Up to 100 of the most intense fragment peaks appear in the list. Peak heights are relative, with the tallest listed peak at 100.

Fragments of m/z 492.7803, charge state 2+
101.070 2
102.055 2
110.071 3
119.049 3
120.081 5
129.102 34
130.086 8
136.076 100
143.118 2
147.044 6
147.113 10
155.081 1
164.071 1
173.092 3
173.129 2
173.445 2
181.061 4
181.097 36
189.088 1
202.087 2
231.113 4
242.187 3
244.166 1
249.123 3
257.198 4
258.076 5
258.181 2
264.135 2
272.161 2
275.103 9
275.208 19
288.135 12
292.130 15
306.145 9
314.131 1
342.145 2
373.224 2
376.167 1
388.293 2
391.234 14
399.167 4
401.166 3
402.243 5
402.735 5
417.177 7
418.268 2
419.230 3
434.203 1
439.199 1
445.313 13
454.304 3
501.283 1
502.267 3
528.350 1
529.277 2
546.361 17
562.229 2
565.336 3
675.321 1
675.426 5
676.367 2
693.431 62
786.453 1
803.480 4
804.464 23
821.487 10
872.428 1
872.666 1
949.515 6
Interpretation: YQFTGIKK (prob. 0.99)
Formula: C47H73N11O12; Error: +2.1 ppm; Explained intensity: 74%; Source protein: ATP synthase F(0) complex subunit k, mitochondrial (ATP5MK, Q96IX5); Residues: 10-17; Species: Homo sapiens; Order not fixed by the main ion series: none
Identified fragments: 101.070 immonium Q; 120.081 immonium F; 129.102 y1-H2O; 130.086 y1-NH3; 136.076 immonium Y; 147.113 y1; 231.113 internal FT-H2O; 242.187 internal IK; 249.123 internal FT; 257.198 y2-H2O; 258.181 y2-NH3; 264.135 a2; 272.161 internal TGI; 275.103 b2-NH3; 275.208 y2; 288.135 internal FTG-H2O; 292.130 b2; 306.145 internal FTG; 388.293 y3; 402.243 y7-H2O 2+; 402.735 y7-NH3 2+; 419.230 internal FTGI; 434.203 internal QFTG; 439.199 b3; 445.313 y4; 528.350 y5-H2O; 546.361 y5; 675.426 y6-H2O; 693.431 y6; 803.480 y7-H2O; 804.464 y7-NH3; 821.487 y7

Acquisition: Species of origin: Homo sapiens. The experiment did not involve protease digestion of the sample. The spectra were recorded on Orbitrap Fusion.